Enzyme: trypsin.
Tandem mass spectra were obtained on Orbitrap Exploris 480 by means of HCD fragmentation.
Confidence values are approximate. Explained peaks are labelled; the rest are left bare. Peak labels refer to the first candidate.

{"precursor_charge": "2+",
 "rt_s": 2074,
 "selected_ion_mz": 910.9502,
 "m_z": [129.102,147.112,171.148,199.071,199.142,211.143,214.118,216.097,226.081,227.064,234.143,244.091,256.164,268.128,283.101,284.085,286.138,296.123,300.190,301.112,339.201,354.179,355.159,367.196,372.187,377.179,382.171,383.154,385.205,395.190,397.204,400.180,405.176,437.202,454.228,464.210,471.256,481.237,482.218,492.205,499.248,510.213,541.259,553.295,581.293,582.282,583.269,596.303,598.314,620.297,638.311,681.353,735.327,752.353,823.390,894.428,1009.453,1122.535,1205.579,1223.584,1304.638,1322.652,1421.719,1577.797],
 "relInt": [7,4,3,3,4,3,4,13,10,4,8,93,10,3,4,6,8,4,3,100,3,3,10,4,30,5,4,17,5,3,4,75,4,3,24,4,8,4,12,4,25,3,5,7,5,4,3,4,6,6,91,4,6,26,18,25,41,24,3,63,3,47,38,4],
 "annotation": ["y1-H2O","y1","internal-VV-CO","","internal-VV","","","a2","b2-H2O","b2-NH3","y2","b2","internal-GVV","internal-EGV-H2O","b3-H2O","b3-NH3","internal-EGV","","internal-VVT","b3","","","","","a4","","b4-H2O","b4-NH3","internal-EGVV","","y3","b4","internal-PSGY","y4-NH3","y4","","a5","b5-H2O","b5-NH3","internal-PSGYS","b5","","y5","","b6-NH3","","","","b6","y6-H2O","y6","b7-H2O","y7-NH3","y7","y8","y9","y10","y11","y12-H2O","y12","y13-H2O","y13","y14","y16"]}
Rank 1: NEGVVVTIDAANPSGYSK (0.99)
Precursor mass error: -5.1 ppm
Share of listed intensity explained: 93%
Bonds covered: 16 of 17
Observed mass: 1819.886 Da